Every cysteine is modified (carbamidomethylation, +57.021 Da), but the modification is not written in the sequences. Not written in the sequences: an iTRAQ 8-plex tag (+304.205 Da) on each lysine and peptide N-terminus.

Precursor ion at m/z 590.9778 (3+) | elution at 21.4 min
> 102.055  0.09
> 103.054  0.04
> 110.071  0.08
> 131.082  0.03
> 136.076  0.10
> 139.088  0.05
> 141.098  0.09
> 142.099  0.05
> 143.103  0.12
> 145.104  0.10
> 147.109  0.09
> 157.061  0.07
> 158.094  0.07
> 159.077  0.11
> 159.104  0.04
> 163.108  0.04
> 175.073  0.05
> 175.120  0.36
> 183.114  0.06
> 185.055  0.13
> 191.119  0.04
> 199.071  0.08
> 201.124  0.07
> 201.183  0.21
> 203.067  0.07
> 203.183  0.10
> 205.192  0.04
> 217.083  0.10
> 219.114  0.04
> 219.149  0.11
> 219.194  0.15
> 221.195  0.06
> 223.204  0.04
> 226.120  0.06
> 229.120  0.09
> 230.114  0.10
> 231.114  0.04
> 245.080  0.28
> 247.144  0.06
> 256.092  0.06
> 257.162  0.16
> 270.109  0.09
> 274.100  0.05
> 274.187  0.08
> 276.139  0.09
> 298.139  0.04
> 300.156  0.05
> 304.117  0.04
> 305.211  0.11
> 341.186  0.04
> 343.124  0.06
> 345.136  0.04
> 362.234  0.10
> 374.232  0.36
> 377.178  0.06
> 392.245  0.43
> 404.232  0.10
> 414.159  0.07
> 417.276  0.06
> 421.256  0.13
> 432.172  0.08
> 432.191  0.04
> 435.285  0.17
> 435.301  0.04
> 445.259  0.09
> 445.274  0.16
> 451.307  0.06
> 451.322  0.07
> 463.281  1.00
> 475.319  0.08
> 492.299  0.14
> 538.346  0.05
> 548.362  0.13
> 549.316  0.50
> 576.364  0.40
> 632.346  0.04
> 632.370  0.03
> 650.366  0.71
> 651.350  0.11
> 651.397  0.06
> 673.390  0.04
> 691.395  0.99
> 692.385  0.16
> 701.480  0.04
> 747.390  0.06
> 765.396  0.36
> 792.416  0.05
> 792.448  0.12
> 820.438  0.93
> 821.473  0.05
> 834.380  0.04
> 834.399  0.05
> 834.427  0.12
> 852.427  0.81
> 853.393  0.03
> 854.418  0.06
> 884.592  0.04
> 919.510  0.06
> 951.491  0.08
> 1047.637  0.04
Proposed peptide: SAIDEVSDTGAFVR
Probability: 0.99
Next best: none in contention
Monoisotopic mass: 1769.9102 Da; Mass error: +0.7 ppm; Backbone bonds with an ion: 13 of 13; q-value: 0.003; Protein match: GST C-terminal domain-containing protein (Ahy_B04g070758, A0A444ZJ26); Location: 4-17; Protein's organism: Arachis hypogaea; Observed mass: 1769.912 Da; Specificity: one end was not made by the enzyme; Stretches of unproven order: none
Fragment ions:
463.281,b2
691.395,b4
820.438,b5
852.427,y8
650.366,y6
549.316,y5
392.245,b1
576.364,b3
175.120,y1
765.396,y7
245.080,internal DE
435.285,a2
445.274,b2-H2O
257.162,y2-NH3
492.299,y4
548.362,a3
185.055,internal SD-H2O
421.256,y3
792.448,a5
305.211,tag ion
159.077,internal TG
219.149,internal FV-CO
404.232,y3-NH3
217.083,internal DT
230.114,internal TGA
229.120,internal ID
102.055,E immonium
199.071,internal DT-H2O
274.187,y2
951.491,y9
203.067,internal SD
158.094,y1-NH3
201.124,internal ID-CO
919.510,b6
747.390,y7-H2O
247.144,internal FV
834.399,y8-H2O
175.073,internal SD-CO
300.156,internal AID
191.119,internal AF-CO
219.114,internal AF
304.117,internal SDT
673.390,b4-H2O
632.346,y6-H2O
131.082,internal TG-CO

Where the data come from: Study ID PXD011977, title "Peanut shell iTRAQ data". In terms of species, the sample is from Arachis hypogaea. The sample: run type: fraction series; material: shell; extract: high-pH reversed-phase peptide fraction; itraq channels: mixed treatment conditions. Digestion enzyme: trypsin. The instrument in this experiment was TripleTOF 5600.